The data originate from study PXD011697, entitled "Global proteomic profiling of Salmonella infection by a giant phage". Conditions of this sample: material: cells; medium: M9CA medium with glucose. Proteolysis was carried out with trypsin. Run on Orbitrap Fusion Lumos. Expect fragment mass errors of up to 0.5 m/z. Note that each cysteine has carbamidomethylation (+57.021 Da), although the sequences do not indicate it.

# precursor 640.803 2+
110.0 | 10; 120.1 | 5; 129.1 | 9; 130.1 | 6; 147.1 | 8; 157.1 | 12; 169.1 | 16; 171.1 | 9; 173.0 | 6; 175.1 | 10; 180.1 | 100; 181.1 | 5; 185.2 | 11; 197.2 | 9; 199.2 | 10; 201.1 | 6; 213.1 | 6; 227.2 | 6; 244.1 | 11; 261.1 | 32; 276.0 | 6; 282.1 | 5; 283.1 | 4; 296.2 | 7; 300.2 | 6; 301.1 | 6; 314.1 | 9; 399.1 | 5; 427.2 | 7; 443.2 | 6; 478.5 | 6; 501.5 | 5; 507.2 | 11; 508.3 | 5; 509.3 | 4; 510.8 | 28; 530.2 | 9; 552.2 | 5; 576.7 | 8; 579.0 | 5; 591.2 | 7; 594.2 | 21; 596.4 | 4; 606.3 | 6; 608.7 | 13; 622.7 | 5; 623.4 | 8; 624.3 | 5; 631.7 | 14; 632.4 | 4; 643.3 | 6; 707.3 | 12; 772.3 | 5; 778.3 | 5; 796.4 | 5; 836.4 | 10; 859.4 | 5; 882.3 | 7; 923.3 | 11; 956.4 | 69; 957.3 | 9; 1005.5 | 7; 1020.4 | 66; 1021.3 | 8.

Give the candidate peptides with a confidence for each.
LM[+15.9949]PSELSGGM[+15.9949]AR [confident, 99%]

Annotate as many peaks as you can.
  1020.4 y10
  261.1 b2
  510.8 y10++
  594.2 y6
  631.7 p-H2O++
  707.3 y7
  157.1 y1-H2O
  507.2 y5
  244.1 b2-NH3
  923.3 y9
  175.1 y1
  836.4 y8
  1021.3 y10 isotope
  427.2 b4-H2O
  508.3 y5 isotope

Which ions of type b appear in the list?
b2.

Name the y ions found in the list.
y1, y5, y6, y7, y8, y9 and y10.